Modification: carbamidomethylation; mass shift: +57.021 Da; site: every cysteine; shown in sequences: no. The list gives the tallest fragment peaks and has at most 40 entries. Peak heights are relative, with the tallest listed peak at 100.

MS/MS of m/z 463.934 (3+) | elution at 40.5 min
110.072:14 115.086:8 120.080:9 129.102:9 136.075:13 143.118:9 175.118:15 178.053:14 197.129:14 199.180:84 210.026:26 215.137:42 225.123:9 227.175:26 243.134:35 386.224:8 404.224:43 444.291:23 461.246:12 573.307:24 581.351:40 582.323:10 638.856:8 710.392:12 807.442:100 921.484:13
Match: ILELNPEHGLVR (0.99)
Modified residues: none | Chemical formula: C62H104N18O18 | Calculated mass: 1388.7776 Da | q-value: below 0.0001 | Precursor neutral mass: 1388.780 Da | Order not fixed by the main ion series: E3-L4, G9-V11
Peak annotations: imm. H = 110.07, y1 = 175.12, a2 = 199.18, internal-LE-CO = 215.14, internal-LE-H2O = 225.12, b2 = 227.18, internal-LE = 243.13, y7++ = 404.22, y4 = 444.29, y8++ = 461.25, y10-H2O++ = 573.31, y5 = 581.35, y11++ = 638.86, y6 = 710.39, y7 = 807.44, y8 = 921.48

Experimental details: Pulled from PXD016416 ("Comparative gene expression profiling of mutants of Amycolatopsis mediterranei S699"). The sample comes from Amycolatopsis mediterranei S699. Sample conditions: material: cells. The digesting enzyme was trypsin. The experiment used Q Exactive as its mass spectrometer.